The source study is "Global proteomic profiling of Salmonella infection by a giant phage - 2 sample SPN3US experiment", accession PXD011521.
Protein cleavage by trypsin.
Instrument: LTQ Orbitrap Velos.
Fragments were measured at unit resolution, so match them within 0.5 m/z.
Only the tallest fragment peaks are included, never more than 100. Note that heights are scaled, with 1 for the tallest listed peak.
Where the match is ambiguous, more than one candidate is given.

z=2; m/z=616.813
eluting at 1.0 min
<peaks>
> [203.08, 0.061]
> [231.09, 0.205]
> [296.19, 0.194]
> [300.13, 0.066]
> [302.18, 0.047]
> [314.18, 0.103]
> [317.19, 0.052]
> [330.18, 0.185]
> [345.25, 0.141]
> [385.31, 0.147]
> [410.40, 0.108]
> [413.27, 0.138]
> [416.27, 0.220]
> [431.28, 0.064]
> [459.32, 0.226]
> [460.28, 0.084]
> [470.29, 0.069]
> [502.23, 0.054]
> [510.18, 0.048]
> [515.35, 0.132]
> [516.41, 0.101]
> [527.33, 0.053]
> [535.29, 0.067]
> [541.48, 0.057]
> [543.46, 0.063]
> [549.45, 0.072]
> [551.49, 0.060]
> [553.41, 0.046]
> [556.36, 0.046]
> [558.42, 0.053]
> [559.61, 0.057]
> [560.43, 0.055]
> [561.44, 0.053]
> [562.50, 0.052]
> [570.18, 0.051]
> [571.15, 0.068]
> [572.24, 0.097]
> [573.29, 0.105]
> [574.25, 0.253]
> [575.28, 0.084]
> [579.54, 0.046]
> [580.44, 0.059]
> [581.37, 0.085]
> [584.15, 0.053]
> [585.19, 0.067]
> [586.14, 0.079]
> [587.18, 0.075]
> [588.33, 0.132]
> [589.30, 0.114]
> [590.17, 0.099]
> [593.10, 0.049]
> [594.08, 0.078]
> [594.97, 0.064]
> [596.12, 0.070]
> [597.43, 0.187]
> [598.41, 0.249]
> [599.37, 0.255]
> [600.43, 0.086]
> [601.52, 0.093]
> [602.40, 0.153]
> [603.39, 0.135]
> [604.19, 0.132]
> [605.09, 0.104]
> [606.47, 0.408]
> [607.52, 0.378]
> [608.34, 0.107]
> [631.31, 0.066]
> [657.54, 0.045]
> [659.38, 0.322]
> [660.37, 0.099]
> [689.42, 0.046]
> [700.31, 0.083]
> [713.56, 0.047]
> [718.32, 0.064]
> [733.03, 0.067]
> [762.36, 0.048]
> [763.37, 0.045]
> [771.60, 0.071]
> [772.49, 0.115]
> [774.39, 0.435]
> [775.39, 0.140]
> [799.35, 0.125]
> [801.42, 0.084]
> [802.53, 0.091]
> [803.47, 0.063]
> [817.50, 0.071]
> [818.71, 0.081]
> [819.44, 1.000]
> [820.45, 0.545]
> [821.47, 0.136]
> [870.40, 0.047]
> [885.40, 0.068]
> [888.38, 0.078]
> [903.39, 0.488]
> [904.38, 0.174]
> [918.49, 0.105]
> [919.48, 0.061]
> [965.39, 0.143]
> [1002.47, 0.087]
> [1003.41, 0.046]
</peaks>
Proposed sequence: (+26)-FGVEDGSVAGLR [80%]
Observed mass: 1231.611 Da
Labelled peaks:
903.39 → y(9)
774.39 → y(8)
659.38 → y(7)
574.25 → b(5)
459.32 → b(4)
416.27 → y(4)
231.09 → b(2)
330.18 → b(3)
904.38 → y(9) isotope
602.40 → y(6)
345.25 → y(3)
775.39 → y(8) isotope
515.35 → y(5)
799.35 → b(8)-H2O
660.37 → y(7) isotope
1002.47 → y(10)
575.28 → b(5) isotope
460.28 → b(4) isotope
700.31 → b(7)-H2O
888.38 → b(9)
817.50 → b(8)
885.40 → y(9)-H2O
631.31 → b(6)
718.32 → b(7)
431.28 → a(4)
203.08 → a(2)
870.40 → b(9)-H2O
302.18 → a(3)
1003.41 → y(10) isotope